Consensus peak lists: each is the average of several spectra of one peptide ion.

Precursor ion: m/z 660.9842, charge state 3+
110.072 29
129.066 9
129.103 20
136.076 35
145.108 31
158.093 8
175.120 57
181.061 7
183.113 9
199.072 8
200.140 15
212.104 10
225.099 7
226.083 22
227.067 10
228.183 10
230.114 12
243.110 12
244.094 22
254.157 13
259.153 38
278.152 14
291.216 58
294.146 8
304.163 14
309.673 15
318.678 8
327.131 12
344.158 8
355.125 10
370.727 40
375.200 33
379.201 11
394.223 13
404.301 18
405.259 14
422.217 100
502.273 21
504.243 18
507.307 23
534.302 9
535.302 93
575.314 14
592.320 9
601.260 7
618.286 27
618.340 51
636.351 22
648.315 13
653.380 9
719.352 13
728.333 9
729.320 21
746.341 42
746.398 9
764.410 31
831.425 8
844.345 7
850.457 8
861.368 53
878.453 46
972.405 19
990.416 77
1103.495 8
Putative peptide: [iTRAQ4plex]-NYITQNIEDQNEAER
ID confidence: very strong, 99%
PTMs: an iTRAQ 4-plex tag on the N-terminus
Formula: C79[13C]3H129N24[15N]O32
Monoisotopic mass: 1979.9306 Da
Matched intensity: 68%
Peaks accounted for: 422.217 b2+, 535.302 b3+, 990.416 y8+, 175.120 y1+, 861.368 y7+, 618.340 b4-H2O+, 878.453 b6+, 746.341 y6+, 259.153 b1+, 136.076 immonium Y, 375.200 y3+, 145.108 tag ion, 764.410 b5+, 618.286 y5+, 507.307 a3+, 244.094 int. DQ, 636.351 b4+, 729.320 y6-NH3+, 972.405 y8-H2O+, 504.243 y4+, 304.163 y2+, 394.223 a2+, 230.114 int. TQ, 243.110 int. QN, 212.104 int. TQ-H2O, 728.333 y6-H2O+, 746.398 b5-H2O+, 344.158 int. TQN, 1103.495 y9+, 850.457 a6+, 158.093 y1-NH3+, 601.260 y5-NH3+, 844.345 y7-NH3+

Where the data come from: In terms of species, the sample is from Plasmodium falciparum. MS2 fragmentation method: HCD.